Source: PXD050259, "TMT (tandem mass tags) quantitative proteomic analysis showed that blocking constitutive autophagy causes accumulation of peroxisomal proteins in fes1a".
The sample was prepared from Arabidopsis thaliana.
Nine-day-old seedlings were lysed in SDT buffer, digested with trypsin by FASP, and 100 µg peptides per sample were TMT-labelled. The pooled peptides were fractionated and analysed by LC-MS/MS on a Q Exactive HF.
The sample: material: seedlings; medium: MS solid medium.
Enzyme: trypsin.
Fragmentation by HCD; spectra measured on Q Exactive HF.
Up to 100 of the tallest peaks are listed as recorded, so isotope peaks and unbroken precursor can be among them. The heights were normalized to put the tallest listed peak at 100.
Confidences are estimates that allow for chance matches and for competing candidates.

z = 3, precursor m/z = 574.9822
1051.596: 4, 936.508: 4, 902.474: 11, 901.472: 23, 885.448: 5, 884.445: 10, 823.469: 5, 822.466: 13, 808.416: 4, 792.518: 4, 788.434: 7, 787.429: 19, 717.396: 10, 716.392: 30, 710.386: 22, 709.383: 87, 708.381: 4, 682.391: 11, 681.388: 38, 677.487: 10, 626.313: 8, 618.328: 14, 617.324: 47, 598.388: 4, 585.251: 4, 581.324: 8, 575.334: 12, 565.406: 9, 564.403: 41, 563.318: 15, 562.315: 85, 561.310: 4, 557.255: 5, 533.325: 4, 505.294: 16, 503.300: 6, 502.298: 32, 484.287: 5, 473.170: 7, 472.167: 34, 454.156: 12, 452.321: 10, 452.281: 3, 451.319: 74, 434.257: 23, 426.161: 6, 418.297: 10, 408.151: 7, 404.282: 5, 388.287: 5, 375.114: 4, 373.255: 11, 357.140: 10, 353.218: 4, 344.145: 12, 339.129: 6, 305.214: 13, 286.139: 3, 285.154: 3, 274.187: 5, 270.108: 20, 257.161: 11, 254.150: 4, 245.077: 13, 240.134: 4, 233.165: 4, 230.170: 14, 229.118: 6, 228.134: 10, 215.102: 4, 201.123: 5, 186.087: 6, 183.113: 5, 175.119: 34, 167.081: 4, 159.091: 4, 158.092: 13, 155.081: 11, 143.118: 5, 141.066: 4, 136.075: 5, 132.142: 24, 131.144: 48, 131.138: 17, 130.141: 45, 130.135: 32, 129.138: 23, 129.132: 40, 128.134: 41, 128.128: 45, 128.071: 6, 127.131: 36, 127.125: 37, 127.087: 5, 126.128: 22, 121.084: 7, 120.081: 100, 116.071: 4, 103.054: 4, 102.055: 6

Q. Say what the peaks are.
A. 102.055 imm E | 120.081 imm F | 121.084 imm F 13C | 126.128 reporter | 127.125 reporter | 127.131 reporter | 128.128 reporter | 128.134 reporter | 129.132 reporter | 129.138 reporter | 130.135 reporter | 130.141 reporter | 131.138 reporter | 131.144 reporter | 132.142 reporter | 158.092 y1-NH3 | 175.119 y1 | 186.087 NA internal | 201.123 EV-CO internal | 215.102 VD internal | 228.134 LN internal | 229.118 EV internal | 245.077 DE internal | 257.161 y2-NH3 | 274.187 y2 | 285.154 NAV internal | 286.139 AVD internal | 305.214 tag ion | 344.145 VDE internal | 373.255 y3 | 434.257 b1 | 484.287 y4-H2O | 502.298 y4 | 503.300 y4 13C | 505.294 b2 | 562.315 b3 | 563.318 b3 13C | 617.324 y5 | 618.328 y5 13C | 681.388 a4 | 682.391 a4 13C | 709.383 b4 | 710.386 b4 13C | 716.392 y6 | 717.396 y6 13C | 787.429 y7 | 788.434 y7 13C | 822.466 b5 | 823.469 b5 13C | 884.445 y8-NH3 | 885.448 y8-NH3 13C | 901.472 y8 | 902.474 y8 13C | 936.508 b6

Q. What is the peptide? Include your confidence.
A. (+304.21)-EAGFLNAVDEVVR, probability 0.99

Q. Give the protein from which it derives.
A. Glutamate--cysteine ligase, chloroplastic (GSH1, P46309), residues 480 to 492; it is shared, with other genes numbering 3.

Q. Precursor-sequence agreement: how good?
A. The mass error is -1.5 ppm, as the calculated m/z is 574.9830.

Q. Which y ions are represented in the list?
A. y1, y2, y3, y4, y5, y6, y7 and y8.